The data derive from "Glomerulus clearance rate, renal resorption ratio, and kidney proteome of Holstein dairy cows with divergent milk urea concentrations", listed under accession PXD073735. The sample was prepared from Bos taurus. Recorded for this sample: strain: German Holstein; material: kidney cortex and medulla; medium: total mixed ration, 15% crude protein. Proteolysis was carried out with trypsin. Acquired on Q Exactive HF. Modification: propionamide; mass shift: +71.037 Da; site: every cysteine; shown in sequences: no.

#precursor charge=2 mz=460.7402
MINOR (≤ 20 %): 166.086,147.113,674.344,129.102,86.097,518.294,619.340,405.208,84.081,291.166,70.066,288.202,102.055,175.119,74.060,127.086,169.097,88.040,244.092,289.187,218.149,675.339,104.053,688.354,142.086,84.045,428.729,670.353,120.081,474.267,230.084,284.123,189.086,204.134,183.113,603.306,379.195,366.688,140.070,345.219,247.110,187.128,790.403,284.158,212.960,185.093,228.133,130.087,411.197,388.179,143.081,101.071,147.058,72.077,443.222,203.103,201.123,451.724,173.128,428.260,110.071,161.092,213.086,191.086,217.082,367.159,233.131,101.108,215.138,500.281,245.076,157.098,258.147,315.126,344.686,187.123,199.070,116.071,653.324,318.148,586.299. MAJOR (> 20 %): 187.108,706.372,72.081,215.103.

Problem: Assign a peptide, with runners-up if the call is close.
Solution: DVSTLNSGK
Confidence: 90%

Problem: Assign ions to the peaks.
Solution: y1 147.113, y2 204.134, y3 291.166, y4 405.208, y5 518.294, y6 619.340, y7 706.372, b2 215.103, y1-H2O 129.102, y1-NH3 130.087, y4-NH3 388.179, y5-H2O 500.281, y7-H2O²⁺ 344.686, b3-H2O 284.123, a1 88.040, a2 187.108, ST-CO internal 161.092, ST internal 189.086, TL internal 215.138, LN internal 228.133, immonium V 72.081, immonium T 74.060, immonium K-NH3 84.081, immonium L/I 86.097, immonium K 101.108

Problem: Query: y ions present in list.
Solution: y1, y2, y3, y4, y5, y6 and y7.